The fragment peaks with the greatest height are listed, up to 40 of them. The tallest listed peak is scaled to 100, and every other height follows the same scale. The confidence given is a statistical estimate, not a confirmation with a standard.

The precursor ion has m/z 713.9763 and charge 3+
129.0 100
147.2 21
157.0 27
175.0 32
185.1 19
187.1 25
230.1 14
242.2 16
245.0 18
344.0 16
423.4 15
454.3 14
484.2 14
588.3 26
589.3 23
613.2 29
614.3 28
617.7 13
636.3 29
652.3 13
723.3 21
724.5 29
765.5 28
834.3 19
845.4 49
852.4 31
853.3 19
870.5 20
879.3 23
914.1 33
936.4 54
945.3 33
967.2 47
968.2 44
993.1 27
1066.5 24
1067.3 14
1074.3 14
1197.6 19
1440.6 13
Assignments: a2 or y1-H2O at 157.0, y1 at 175.0, b2 at 185.1, y8++ at 484.2, y5 at 636.3, y6 at 723.3, y7-H2O at 834.3, y7 at 852.4, y7 iso1 at 853.3, y16++ at 914.1, b9 at 945.3, y8 at 967.2, y9 at 1066.5, y9 iso1 at 1067.3, b10 at 1074.3
Top hit: SPEGQAMDEEVDESGEFKR, 99%
PTMs: none | Calculated mass: 2138.9062 Da | Mass error: +0.4 ppm | Share of listed intensity explained: 36% | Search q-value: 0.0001 | Source protein: LOC100037176 protein (LOC100037176, A2VD69) | Position in protein: 151-169 | Measured neutral mass: 2138.907 Da | Residues the ladder does not order: S1-P2, G4-E9, G15-K18

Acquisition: The biological material was derived from Xenopus laevis. The peptides come from proteins digested with trypsin. Fragmentation: HCD; instrument: Orbitrap Fusion. MS2 resolution: low (0.5 m/z tolerance).